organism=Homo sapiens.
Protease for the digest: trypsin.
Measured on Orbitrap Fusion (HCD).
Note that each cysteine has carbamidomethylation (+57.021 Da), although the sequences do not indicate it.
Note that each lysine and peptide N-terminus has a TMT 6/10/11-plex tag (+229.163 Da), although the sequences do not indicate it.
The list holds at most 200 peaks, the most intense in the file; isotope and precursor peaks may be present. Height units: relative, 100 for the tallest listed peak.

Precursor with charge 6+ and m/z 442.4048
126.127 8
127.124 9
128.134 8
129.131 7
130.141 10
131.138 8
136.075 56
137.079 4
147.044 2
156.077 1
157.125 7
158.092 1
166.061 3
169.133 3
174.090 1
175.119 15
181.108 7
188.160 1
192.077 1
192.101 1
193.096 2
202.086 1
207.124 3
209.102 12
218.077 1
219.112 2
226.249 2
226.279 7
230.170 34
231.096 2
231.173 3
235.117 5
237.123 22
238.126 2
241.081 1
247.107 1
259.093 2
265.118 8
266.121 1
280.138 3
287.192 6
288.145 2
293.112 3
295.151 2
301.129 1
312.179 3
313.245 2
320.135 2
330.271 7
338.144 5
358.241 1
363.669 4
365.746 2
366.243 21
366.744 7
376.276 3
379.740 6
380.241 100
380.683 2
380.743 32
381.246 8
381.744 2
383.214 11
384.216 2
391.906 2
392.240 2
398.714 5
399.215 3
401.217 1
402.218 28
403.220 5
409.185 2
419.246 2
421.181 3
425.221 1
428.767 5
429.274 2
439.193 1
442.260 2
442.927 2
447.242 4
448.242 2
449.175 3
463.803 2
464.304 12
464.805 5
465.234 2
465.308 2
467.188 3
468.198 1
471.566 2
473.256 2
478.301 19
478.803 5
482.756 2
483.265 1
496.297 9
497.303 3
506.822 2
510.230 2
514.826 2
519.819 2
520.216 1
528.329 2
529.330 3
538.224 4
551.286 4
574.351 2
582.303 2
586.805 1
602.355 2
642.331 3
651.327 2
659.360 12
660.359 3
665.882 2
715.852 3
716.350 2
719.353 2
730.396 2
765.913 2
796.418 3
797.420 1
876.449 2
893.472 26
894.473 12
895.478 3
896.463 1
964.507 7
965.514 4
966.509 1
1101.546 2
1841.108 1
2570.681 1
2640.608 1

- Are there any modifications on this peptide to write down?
  No modifications to list.

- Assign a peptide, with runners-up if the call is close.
  GDKPVTYEEAHAPHYIAHR - 99%

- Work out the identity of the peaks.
  126.127: reporter ion
127.124: reporter ion
128.134: reporter ion
129.131: reporter ion
130.141: reporter ion
131.138: reporter ion
136.075: Y immonium
137.079: Y immonium isotope
158.092: y1-NH3
175.119: y1
181.108: internal AH-CO
207.124: internal PH-CO
209.102: internal AH
230.170: whole tag
231.096: internal EE-CO
231.173: whole tag isotope
235.117: internal PH
237.123: internal TY-CO
238.126: internal TY-CO isotope
241.081: internal EE-H2O
247.107: internal TY-H2O
259.093: internal EE
265.118: internal TY
266.121: internal TY isotope
280.138: internal AHA
287.192: b1
293.112: internal YE
295.151: y2-NH3
301.129: internal HY
312.179: y2
320.135: internal EAH-H2O
338.144: internal EAH
380.241: b3++
380.743: b3++ isotope
381.246: b3++ 2nd isotope
381.744: b3++ 3rd isotope
383.214: y3
384.216: y3 isotope
398.714: y6++
399.215: y6++ isotope
402.218: b2
403.220: b2 isotope
409.185: internal EAHA
428.767: b4++
429.274: b4++ isotope
447.242: y7++
467.188: internal EEAH
478.301: b5++
478.803: b5++ isotope
482.756: y8++
496.297: y4
497.303: y4 isotope
519.819: b6-H2O++
551.286: y9++
582.303: internal PHYIA
586.805: y10++
642.331: y5-NH3
651.327: y11++
659.360: y5
660.359: y5 isotope
715.852: y12++
716.350: y12++ isotope
730.396: b9-H2O++
765.913: b10-H2O++
796.418: y6
797.420: y6 isotope
876.449: y7-NH3
893.472: y7
894.473: y7 isotope
895.478: y7 2nd isotope
964.507: y8
965.514: y8 isotope
966.509: y8 2nd isotope

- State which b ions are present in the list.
  b1, b2, b3, b4 and b5.